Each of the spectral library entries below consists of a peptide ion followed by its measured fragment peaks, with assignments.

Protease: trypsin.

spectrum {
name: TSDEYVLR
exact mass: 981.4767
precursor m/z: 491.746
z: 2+
mz,Relative %,Ion
102.055,7,imm E
110.071,13,
116.071,12,
120.080,17,
127.072,6,
129.100,38,
130.076,9,
136.076,100,imm Y
145.060,4,
147.107,20,
155.093,7,
159.082,3,
161.092,31,a2
169.101,3,
171.084,8,
175.114,20,
181.077,2,
183.123,6,
185.107,5,
187.111,8,
189.087,15,b2
191.119,4,
195.080,5,
200.140,13,
203.079,6,
213.121,4,
215.139,6,
217.088,5,
226.125,5,
230.114,13,
233.165,4,
245.084,9,
249.160,58,
258.145,11,
260.196,4,
265.120,1,
271.177,4,y2-NH3
276.156,15,
281.164,3,
283.143,2,
285.175,15,
286.113,9,
288.208,9,
293.114,3,
296.187,2,
298.106,2,
304.115,5,b3
310.176,7,
316.114,14,
332.108,2,SDE internal
344.183,3,
358.190,3,
383.193,4,
387.271,13,y3
389.238,6,
408.139,5,DEY internal
429.199,7,
439.232,3,
460.278,10,
550.335,34,y4
558.241,4,
568.348,7,
575.306,10,
601.343,11,
640.339,4,
653.353,10,
679.379,37,y5
686.335,11,
690.383,9,
704.346,59,
712.382,2,
720.332,7,
729.401,5,
737.394,3,
752.419,18,
754.411,14,
776.397,4,y6-H2O
794.405,80,y6
809.431,3,
817.431,20,
826.455,3,
826.458,7,
861.479,4,
863.434,10,y7-H2O
867.403,6,
881.439,39,y7
883.488,5,
963.532,3,
}
Match confidence: 0.99

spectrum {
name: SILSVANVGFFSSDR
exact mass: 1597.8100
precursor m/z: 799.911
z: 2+
mz,Relative %,Ion
103.123,4,
120.081,6,imm F
129.102,27,
133.100,2,
143.070,5,
151.076,2,
156.149,4,
174.158,33,
175.121,9,y1
187.109,3,
196.133,4,
201.123,28,b2
212.103,7,
253.191,5,
256.101,4,
263.139,2,
267.149,3,
273.150,3,
279.125,5,
282.177,4,
297.188,2,
297.193,2,
314.208,9,b3
325.187,8,
351.202,4,
355.069,2,
369.215,4,
383.228,12,b4-H2O
401.240,5,b4
405.191,3,
464.214,3,y4
482.297,4,b5-H2O
579.304,6,
597.319,8,
607.300,5,
611.281,7,y5
615.332,17,
625.313,18,
631.238,6,
633.345,20,
643.325,47,y12++
649.240,14,
653.308,27,
659.320,7,
661.336,81,
665.305,5,
671.319,56,
677.326,9,
679.348,38,
681.282,10,
689.332,91,
697.354,7,
699.313,33,
707.342,96,
717.328,58,
725.354,22,
728.406,68,
735.338,100,
745.322,14,
753.350,75,
763.337,36,
763.862,10,
781.343,47,
815.367,48,y7
914.437,11,y8
1028.482,29,y9
1099.515,56,y10
1198.596,14,y11
1285.615,29,y12
1370.629,7,
1387.657,10,
1462.668,6,
}
Match confidence: 0.99

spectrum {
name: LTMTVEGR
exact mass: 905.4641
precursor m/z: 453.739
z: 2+
mz,Relative %,Ion
102.055,2,imm E
104.053,19,imm M
110.071,14,
115.087,1,
120.081,6,
129.102,11,
130.078,6,
136.076,4,
142.123,16,
147.113,7,
152.107,6,
155.082,1,
158.091,3,y1-NH3
160.079,3,
169.133,6,
171.074,1,
173.128,2,TV-CO internal
175.119,7,y1
183.114,2,TV-H2O internal
185.165,1,
187.144,34,a2
189.086,16,
197.128,10,b2-H2O
201.123,3,TV internal
205.101,9,
215.125,27,
218.150,4,
223.155,7,
225.135,2,
229.119,2,VE internal
232.139,19,y2
243.054,2,
249.207,5,
251.150,7,
253.166,2,
277.120,1,
301.152,1,
314.153,2,
326.146,2,
328.169,3,b3-H2O
337.669,4,y6-H2O++
344.156,3,y3-NH3
361.184,12,y3
388.193,3,y7-H2O++
460.252,23,y4
561.299,66,y5
674.326,8,y6-H2O
692.339,100,y6
749.367,3,
775.374,7,y7-H2O
793.387,50,y7
803.369,9,
907.459,7,
}
Match confidence: 0.99